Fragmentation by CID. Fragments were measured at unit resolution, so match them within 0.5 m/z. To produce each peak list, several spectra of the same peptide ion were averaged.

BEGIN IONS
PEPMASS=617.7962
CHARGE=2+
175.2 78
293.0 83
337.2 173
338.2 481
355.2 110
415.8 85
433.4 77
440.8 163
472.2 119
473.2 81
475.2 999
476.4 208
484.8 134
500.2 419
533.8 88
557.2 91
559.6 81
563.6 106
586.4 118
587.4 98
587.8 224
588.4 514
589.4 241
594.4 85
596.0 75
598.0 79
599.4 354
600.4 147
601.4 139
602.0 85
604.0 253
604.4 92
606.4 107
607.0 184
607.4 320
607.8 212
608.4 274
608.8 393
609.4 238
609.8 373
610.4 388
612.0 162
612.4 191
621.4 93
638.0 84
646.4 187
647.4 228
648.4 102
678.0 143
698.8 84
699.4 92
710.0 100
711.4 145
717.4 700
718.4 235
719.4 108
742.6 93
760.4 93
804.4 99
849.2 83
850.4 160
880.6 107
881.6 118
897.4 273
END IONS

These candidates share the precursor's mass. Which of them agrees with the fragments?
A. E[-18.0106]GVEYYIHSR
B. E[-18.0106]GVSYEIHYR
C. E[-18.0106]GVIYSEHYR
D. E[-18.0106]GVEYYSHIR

B, E[-18.0106]GVSYEIHYR.

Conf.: almost certain, 99%
Fragment annotation:
175.2	y1
337.2	b4-H2O
338.2	y2
355.2	b4
475.2	y3
476.4	y3 isotope
500.2	b5-H2O
533.8	y8 2+
588.4	y4
589.4	y4 isotope
608.8	precursor-H2O 2+
647.4	b6
648.4	b6 isotope
699.4	y5-H2O
717.4	y5
718.4	y5 isotope
760.4	b7
880.6	y6
897.4	b8